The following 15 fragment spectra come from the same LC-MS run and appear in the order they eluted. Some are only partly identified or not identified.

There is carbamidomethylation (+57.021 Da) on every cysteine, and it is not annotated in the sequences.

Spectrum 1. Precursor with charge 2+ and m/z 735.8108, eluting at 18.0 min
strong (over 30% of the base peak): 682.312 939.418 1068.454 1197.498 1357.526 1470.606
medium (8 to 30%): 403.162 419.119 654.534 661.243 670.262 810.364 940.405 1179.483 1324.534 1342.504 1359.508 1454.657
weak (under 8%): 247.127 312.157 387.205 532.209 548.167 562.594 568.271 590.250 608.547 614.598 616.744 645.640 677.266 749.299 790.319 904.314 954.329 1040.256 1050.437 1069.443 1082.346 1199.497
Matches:
1. ICEEEQDYQTR | 0.99
Modifications: only the fixed ones | Formula: C59H91N17O25S | Cleavages seen: 6 of 10
Explained peaks: {"682.312": "y5", "810.364": "y6 +Q", "939.418": "y7 +E", "1068.454": "y8 +E", "1197.498": "y9 +E", "1357.526": "y10 +C", "403.162": "b3 +ICE", "532.209": "b4 +E", "661.243": "b5 +E", "1050.437": "y8-H2O", "1179.483": "y9-H2O", "590.250": "y9-H2O++", "670.262": "y10-H2O++", "1470.606": "precursor", "419.119": "int. CEE", "548.167": "int. CEEE"}

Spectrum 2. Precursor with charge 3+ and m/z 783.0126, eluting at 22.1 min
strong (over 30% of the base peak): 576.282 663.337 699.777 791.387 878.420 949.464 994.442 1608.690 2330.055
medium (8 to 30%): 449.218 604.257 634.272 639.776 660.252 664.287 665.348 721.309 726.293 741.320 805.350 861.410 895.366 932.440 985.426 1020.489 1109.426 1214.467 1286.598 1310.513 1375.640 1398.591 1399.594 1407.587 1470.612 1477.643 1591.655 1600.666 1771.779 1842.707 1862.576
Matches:
1. SSSVSGAYSNSEGNAASQSQATTR | 0.90
Modifications: none | Formula: C91H147N31O42 | Cleavages seen: 7 of 23
Explained peaks: {"663.337": "y6", "791.387": "y7 +Q", "878.420": "y8 +S", "949.464": "y9 +A", "1020.489": "y10 +A", "1608.690": "y16", "1771.779": "y17 +Y", "1398.591": "b15", "861.410": "y8-NH3", "932.440": "y9-NH3", "1591.655": "y16-NH3", "985.426": "y20-NH3++", "721.309": "b8-H2O", "1310.513": "b14-NH3", "1399.594": "b15 13C"}

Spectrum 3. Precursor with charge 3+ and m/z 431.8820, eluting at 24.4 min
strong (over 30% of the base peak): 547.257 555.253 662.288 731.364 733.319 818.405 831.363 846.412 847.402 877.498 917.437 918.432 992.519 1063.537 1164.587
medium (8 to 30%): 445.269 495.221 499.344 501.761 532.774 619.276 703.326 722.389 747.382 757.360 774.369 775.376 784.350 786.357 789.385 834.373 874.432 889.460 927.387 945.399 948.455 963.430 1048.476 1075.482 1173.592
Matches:
1. ETADRFENIAK | 0.95
Modifications: none | Formula: C55H88N16O20 | Cleavages seen: 6 of 10
Explained peaks: {"445.269": "y4", "877.498": "y7 +RFE", "992.519": "y8 +D", "1063.537": "y9 +A", "1164.587": "y10 +T", "963.430": "b8", "555.253": "b5-H2O", "831.363": "b7-H2O", "945.399": "b8-H2O", "547.257": "int. RFEN"}

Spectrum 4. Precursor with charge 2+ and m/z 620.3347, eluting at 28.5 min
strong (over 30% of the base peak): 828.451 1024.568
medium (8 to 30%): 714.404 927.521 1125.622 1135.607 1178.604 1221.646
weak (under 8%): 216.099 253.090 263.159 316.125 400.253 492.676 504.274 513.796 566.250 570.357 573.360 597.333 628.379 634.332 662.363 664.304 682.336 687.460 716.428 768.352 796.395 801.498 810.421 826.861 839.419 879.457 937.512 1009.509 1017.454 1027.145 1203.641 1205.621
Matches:
1. NTPVNSGGIGPVK | 0.99
Modifications: none | Formula: C53H90N16O18 | Cleavages seen: 7 of 12
Explained peaks: {"400.253": "y4", "570.357": "y6 +GI", "714.404": "y8 +SG", "828.451": "y9 +N", "927.521": "y10 +V", "1024.568": "y11 +P", "1125.622": "y12 +T", "216.099": "b2 +NT", "504.274": "y11-NH3++", "316.125": "int. NSGG"}

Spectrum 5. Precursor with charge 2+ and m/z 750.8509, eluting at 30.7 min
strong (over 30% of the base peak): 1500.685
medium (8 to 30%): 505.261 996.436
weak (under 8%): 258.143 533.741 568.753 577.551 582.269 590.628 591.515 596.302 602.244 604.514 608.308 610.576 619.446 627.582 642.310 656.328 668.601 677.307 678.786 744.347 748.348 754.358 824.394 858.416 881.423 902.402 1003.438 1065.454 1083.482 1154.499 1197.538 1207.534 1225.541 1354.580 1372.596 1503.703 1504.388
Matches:
1. (-17.03)-QLDAARDAGDSAAEK | 0.99
Modifications: cyclisation to pyroglutamate on the N-terminus | Formula: C60H97N19O26 | Cleavages seen: 8 of 14
Explained peaks: {"505.261": "y5", "677.307": "y7 +GD", "748.348": "y8 +A", "824.394": "b8", "881.423": "b9 +G", "996.436": "b10 +D", "1083.482": "b11 +S", "1154.499": "b12 +A", "1225.541": "b13 +A", "1354.580": "b14 +E", "258.143": "y2-H2O", "1065.454": "b11-H2O", "568.753": "b12-H2O++", "1207.534": "b13-H2O", "1500.685": "precursor"}

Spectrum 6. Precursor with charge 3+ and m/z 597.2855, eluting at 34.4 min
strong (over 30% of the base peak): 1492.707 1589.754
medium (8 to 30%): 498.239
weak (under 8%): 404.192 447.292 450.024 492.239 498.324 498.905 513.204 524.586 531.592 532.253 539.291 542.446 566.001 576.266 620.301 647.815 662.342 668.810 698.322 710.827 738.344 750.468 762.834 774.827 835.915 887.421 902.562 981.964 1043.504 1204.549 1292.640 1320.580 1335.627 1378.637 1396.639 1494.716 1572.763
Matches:
1. EAPPGTCPYRVICNR | 0.75
2. something unlisted | 0.25
Explained peaks: {"539.291": "y8++", "698.322": "y11++ +GTC", "1492.707": "y12 +P", "1589.754": "y13 +P", "1378.637": "y11-NH3", "738.344": "y12-NH3++", "1572.763": "y13-NH3", "662.342": "b12-H2O++"}

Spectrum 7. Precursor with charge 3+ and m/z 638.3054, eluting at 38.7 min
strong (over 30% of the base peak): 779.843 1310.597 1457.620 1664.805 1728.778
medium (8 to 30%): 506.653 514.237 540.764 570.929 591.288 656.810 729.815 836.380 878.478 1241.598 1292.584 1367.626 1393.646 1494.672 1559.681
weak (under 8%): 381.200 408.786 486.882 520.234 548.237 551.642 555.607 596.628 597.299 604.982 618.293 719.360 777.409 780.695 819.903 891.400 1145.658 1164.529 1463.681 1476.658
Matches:
1. ALGLTM(+15.99)ETGDFGGTRSQR | 0.99
Modifications: oxidation on M6 | Formula: C78H129N25O29S | Cleavages seen: 9 of 17
Explained peaks: {"381.200": "y7++", "540.764": "y10++ +GDF", "591.288": "y11++ +T", "1310.597": "y12 +E", "1457.620": "y13 +M(+15.99)", "779.843": "y14++ +T", "836.380": "y15++ +L", "1728.778": "y16 +G", "1367.626": "b14", "1164.529": "y11-NH3", "1292.584": "y12-H2O", "1494.672": "y14-CH4SO"}

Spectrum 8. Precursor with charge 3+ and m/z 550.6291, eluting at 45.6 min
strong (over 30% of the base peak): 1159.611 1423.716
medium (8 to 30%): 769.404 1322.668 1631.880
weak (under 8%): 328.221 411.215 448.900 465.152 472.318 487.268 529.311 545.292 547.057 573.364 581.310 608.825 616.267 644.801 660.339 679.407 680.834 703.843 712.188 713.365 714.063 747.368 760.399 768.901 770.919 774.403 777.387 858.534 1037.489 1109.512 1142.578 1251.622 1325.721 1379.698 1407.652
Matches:
1. LITYGEDRETALIR | 0.99
Modifications: none | Formula: C72H120N20O24 | Cleavages seen: 7 of 13
Explained peaks: {"472.318": "y4", "573.364": "y5 +T", "487.268": "y8++ +DRE", "1159.611": "y10 +GE", "1322.668": "y11 +Y", "1423.716": "y12 +T", "768.901": "y13++ +I", "328.221": "b3 +LIT", "1142.578": "y10-NH3", "703.843": "y12-NH3++", "760.399": "y13-NH3++"}

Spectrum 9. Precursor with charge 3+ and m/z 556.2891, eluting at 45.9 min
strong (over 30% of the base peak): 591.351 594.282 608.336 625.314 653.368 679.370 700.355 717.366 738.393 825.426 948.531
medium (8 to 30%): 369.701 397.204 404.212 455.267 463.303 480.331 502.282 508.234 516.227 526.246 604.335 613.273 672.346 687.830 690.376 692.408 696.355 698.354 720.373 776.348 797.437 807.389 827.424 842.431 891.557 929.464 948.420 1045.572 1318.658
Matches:
1. VIHLQM(+15.99)SYAYANLK | 0.90
Modifications: oxidation on M6 | Formula: C76H119N19O21S | Cleavages seen: 6 of 13
Explained peaks: {"608.336": "y5", "679.370": "y6 +A", "842.431": "y7 +Y", "929.464": "y8 +S", "463.303": "b4", "591.351": "b5 +Q", "738.393": "b6 +M(+15.99)", "369.701": "b6++", "825.426": "b7 +S", "594.282": "y10-NH3++", "720.373": "b6-H2O", "404.212": "b7-H2O++"}
Apparently also in the isolation window: VRVM(+15.99)TNPLLVESYK (3+), giving y3 397.204, y4 526.246, y5 625.314, b6 717.366, y8 948.531

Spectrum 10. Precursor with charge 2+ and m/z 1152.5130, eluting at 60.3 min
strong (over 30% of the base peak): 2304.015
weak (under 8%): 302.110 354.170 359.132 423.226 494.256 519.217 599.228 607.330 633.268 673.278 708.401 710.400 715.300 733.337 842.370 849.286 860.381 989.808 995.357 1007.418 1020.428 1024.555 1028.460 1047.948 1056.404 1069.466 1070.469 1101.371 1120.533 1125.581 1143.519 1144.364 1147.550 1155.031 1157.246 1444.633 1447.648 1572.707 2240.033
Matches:
1. M(+15.99)TQAANVQCCTSDITLAEFK | 0.90
Modifications: oxidation on M1 | Formula: C94H154N26O35S3 | Cleavages seen: 9 of 19
Explained peaks: {"423.226": "y3 +EFK", "494.256": "y4 +A", "708.401": "y6 +TL", "1444.633": "y12", "1572.707": "y13 +Q", "1028.460": "y18++", "519.217": "b5", "633.268": "b6 +N", "860.381": "b8 +VQ", "1020.428": "b9 +C", "1070.469": "y19-NH3++", "359.132": "b3-H2O", "715.300": "b7-NH3", "842.370": "b8-H2O", "1143.519": "precursor-H2O++", "2304.015": "precursor"}

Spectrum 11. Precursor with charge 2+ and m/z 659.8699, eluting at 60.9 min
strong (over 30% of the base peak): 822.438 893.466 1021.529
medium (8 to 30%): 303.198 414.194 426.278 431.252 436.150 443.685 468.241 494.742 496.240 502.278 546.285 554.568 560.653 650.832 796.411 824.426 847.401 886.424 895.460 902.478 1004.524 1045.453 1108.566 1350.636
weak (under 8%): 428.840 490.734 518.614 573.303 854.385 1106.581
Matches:
1. ALLQAYLDQGVK | 0.90
Modifications: none | Formula: C60H99N15O18 | Cleavages seen: 5 of 11
Explained peaks: {"303.198": "y3 +GVK", "546.285": "y5 +DQ", "822.438": "y7 +YL", "893.466": "y8 +A", "1021.529": "y9 +Q", "426.278": "b4", "1004.524": "y9-NH3", "414.194": "int. LDQG"}

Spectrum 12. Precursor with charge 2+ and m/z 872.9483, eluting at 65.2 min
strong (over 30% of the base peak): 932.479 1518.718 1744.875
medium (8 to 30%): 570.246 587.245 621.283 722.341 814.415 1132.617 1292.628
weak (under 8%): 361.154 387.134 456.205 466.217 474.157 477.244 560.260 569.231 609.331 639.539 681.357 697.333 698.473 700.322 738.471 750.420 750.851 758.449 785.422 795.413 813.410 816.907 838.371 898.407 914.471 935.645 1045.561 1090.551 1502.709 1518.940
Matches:
1. LLPECSLPLTGSGCIK | 0.90
Modifications: only the fixed ones | Formula: C75H129N19O24S2 | Cleavages seen: 6 of 15
Explained peaks: {"477.244": "y4", "722.341": "y7 +TGS", "932.479": "y9 +PL", "1045.561": "y10 +L", "1292.628": "y12 +CS", "1518.718": "y14 +PE", "700.322": "b6", "813.410": "b7 +L", "914.471": "y9-H2O", "750.851": "y14-H2O++", "1744.875": "precursor", "587.245": "int. PECSL"}

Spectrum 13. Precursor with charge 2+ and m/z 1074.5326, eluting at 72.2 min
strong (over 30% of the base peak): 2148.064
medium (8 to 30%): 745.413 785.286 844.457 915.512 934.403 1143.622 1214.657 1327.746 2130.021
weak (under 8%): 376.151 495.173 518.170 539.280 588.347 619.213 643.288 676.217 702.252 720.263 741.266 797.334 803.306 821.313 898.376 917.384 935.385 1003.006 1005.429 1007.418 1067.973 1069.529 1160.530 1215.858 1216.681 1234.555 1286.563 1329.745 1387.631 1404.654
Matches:
1. SGETEDTTIADLAVGTAAGQIK | 0.90
Modifications: none | Formula: C89H150N24O37 | Cleavages seen: 7 of 21
Explained peaks: {"745.413": "y8", "915.512": "y10 +AV", "1143.622": "y12 +DL", "1214.657": "y13 +A", "1327.746": "y14 +I", "619.213": "b6", "720.263": "b7 +T", "821.313": "b8 +T", "934.403": "b9 +I", "1005.429": "b10 +A", "702.252": "b7-H2O", "803.306": "b8-H2O", "1286.563": "b13-H2O"}

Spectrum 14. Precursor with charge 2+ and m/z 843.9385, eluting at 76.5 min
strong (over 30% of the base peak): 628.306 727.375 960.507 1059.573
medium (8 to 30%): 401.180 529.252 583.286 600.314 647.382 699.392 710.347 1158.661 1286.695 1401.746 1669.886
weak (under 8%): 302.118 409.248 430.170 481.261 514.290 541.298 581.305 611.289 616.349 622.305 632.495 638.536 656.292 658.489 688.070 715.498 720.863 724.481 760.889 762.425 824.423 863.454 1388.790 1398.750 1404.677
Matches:
1. VWDQVVPTDPLVYR | 0.99
Modifications: none | Formula: C79H119N19O22 | Cleavages seen: 7 of 13
Explained peaks: {"647.382": "y5", "863.454": "y7 +TD", "960.507": "y8 +P", "1059.573": "y9 +V", "1158.661": "y10 +V", "1286.695": "y11 +Q", "1401.746": "y12 +D", "401.180": "b3 +VWD", "628.306": "b5 +QV", "727.375": "b6 +V", "824.423": "b7 +P", "611.289": "b5-NH3", "710.347": "b6-NH3", "600.314": "a5", "430.170": "int. WDQ"}

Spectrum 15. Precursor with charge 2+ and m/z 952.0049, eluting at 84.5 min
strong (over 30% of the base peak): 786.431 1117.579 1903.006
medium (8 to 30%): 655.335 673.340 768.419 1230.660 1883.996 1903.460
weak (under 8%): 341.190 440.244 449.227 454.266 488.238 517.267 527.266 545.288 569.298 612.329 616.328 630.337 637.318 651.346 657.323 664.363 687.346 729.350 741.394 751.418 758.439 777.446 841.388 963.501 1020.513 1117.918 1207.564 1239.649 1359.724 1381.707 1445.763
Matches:
1. LGVSTSQIPGGEIFGALEK | 0.90
Modifications: none | Formula: C85H139N21O28 | Cleavages seen: 8 of 18
Explained peaks: {"664.363": "y6", "777.446": "y7 +I", "963.501": "y9 +GE", "1020.513": "y10 +G", "1117.579": "y11 +P", "1230.660": "y12 +I", "1445.763": "y14 +SQ", "545.288": "b6", "673.340": "b7 +Q", "786.431": "b8 +I", "1239.649": "b13", "440.244": "b5-H2O", "655.335": "b7-H2O", "768.419": "b8-H2O", "758.439": "a8", "1903.006": "precursor"}

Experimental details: Proteolysis was carried out with trypsin. Instrument of acquisition: timsTOF Pro.